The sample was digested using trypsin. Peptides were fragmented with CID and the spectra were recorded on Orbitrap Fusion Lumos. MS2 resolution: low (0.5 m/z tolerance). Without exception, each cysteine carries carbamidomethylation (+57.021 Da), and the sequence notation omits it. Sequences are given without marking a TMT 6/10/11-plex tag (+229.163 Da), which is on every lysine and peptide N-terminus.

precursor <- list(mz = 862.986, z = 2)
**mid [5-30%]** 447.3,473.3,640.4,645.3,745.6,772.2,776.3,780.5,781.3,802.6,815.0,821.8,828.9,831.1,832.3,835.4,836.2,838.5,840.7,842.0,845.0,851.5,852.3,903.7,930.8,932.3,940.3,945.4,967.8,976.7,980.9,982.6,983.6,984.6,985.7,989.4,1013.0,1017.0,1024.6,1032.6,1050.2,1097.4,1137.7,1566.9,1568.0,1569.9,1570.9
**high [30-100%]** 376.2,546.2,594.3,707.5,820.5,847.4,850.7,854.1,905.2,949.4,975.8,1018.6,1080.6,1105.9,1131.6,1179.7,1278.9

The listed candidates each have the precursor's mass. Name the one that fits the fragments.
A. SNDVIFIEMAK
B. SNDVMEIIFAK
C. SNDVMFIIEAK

Choice B, SNDVMEIIFAK.

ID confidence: confident, 99%
Marked peaks:
376.2 → y1 +K
447.3 → y2 +A
594.3 → y3 +F
707.5 → y4 +I
820.5 → y5 +I
949.4 → y6 +E
1080.6 → y7 +M
1179.7 → y8 +V
546.2 → b3 +SND
645.3 → b4 +V
776.3 → b5 +M
1018.6 → b7 +EI
1131.6 → b8 +I
854.1 → precursor-H2O²⁺